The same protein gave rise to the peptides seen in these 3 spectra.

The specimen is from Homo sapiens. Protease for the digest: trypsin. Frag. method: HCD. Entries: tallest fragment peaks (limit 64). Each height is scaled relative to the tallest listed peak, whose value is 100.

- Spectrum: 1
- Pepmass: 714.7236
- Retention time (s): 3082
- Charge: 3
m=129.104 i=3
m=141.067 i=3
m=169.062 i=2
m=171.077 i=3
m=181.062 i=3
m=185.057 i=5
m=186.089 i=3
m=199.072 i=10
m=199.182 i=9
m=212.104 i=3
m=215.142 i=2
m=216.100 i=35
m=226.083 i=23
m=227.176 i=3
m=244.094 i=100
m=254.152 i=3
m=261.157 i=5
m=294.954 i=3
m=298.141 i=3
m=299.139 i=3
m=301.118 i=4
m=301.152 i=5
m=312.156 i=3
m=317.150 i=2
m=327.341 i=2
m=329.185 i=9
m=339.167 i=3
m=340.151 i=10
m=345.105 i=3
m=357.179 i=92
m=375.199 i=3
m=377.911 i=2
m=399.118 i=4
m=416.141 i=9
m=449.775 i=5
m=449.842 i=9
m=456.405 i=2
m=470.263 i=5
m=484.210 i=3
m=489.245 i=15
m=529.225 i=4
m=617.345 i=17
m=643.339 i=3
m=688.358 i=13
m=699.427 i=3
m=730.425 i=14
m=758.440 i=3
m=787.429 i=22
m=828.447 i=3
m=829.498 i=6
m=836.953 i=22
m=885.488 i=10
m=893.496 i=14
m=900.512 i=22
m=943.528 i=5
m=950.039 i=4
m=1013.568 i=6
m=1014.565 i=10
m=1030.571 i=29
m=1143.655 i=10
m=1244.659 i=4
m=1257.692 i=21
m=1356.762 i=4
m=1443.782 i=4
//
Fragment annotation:
m/z 261.157: y3
m/z 375.199: y4
m/z 489.245: y5
m/z 617.345: y6
m/z 730.425: y7
m/z 829.498: y8
m/z 943.528: y9
m/z 1030.571: y10
m/z 1143.655: y11
m/z 1257.692: y12
m/z 1356.762: y13
m/z 1443.782: y14
m/z 836.953: y17++
m/z 893.496: y18++
m/z 950.039: y19++
m/z 1014.565: y20++
m/z 244.094: b2
m/z 357.179: b3
m/z 470.263: b4
m/z 885.488: b9
m/z 129.104: y1-H2O
m/z 828.447: y17-NH3++
m/z 226.083: b2-H2O
m/z 339.167: b3-H2O
m/z 340.151: b3-NH3
m/z 216.100: a2
m/z 329.185: a3
m/z 199.182: int LL-CO
m/z 227.176: int LL
m/z 301.152: int SVN
m/z 317.150: int GTAS
First choice: NELLGTASVNLSNVLKNNGGK - 99%

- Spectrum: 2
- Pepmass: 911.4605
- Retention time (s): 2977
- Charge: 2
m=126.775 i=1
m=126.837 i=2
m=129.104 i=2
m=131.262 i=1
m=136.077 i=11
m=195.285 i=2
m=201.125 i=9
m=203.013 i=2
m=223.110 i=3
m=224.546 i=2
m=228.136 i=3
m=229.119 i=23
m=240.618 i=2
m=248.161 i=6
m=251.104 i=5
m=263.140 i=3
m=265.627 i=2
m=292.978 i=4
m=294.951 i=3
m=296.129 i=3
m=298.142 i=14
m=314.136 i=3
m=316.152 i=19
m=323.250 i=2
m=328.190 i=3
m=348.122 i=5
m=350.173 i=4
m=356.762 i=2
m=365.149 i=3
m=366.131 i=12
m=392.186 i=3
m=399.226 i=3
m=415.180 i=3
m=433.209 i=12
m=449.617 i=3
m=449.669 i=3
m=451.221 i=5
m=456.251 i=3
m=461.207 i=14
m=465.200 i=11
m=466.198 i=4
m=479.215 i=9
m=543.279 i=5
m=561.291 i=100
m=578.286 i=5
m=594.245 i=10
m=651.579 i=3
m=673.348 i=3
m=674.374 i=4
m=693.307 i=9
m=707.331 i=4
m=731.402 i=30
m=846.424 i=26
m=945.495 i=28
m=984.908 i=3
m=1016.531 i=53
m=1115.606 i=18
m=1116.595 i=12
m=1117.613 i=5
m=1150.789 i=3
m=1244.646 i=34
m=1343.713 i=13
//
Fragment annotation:
m/z 248.161: y2
m/z 561.291: y5
m/z 674.374: y6
m/z 731.402: y7
m/z 846.424: y8
m/z 945.495: y9
m/z 1016.531: y10
m/z 1115.606: y11
m/z 1244.646: y12
m/z 1343.713: y13
m/z 229.119: b2
m/z 316.152: b3
m/z 479.215: b4
m/z 578.286: b5
m/z 707.331: b6
m/z 129.104: y1-H2O
m/z 543.279: y5-H2O
m/z 298.142: b3-H2O
m/z 461.207: b4-H2O
m/z 201.125: a2
m/z 451.221: a4
m/z 223.110: int SY-CO
m/z 251.104: int SY
m/z 263.140: int YV
m/z 314.136: int PSE
m/z 328.190: int VEV
m/z 348.122: int N(+0.98)SY-H2O
m/z 350.173: int SYV
m/z 366.131: int N(+0.98)SY
m/z 392.186: int YVE
m/z 399.226: int VEVA
m/z 465.200: int N(+0.98)SYV
m/z 136.077: imm. Y
First choice: IN(+0.98)SYVEVAVDGLPSETK - 99%

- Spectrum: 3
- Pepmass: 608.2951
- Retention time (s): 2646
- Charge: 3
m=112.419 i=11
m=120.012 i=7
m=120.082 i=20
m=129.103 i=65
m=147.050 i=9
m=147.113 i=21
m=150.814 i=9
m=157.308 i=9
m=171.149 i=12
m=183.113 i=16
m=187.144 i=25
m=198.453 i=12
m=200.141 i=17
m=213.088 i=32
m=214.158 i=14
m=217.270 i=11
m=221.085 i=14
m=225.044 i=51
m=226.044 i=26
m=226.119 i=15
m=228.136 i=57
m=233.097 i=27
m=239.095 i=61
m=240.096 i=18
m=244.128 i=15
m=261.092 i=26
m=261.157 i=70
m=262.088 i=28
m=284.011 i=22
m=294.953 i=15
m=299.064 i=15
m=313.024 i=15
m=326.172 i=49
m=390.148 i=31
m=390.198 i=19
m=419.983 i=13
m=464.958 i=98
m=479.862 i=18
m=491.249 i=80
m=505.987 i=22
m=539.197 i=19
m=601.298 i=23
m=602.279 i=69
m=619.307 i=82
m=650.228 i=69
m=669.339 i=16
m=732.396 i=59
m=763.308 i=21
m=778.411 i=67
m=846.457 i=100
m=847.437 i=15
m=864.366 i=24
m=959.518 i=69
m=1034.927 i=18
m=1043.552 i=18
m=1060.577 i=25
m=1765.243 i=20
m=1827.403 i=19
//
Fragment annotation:
m/z 147.113: y1
m/z 261.157: y2
m/z 390.198: y3
m/z 491.249: y4
m/z 619.307: y5
m/z 732.396: y6
m/z 959.518: y8
m/z 1060.577: y9
m/z 261.092: b2
m/z 650.228: b5
m/z 763.308: b6
m/z 864.366: b7
m/z 129.103: y1-H2O
m/z 244.128: y2-NH3
m/z 601.298: y5-H2O
m/z 1043.552: y9-NH3
m/z 233.097: a2
m/z 390.148: int NM(+15.99)Q
First choice: MENM(+15.99)QLTLNLQTENK - 95%

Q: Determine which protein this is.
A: NEDD4-like E3 ubiquitin-protein ligase WWP2 (WWP2, O00308).

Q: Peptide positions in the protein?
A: INSYVEVAVDGLPSETK (38-54), NELLGTASVNLSNVLKNNGGK (93-113), MENMQLTLNLQTENK (114-128).

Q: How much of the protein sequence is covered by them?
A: Together they cover 53 out of 870 residues (6%).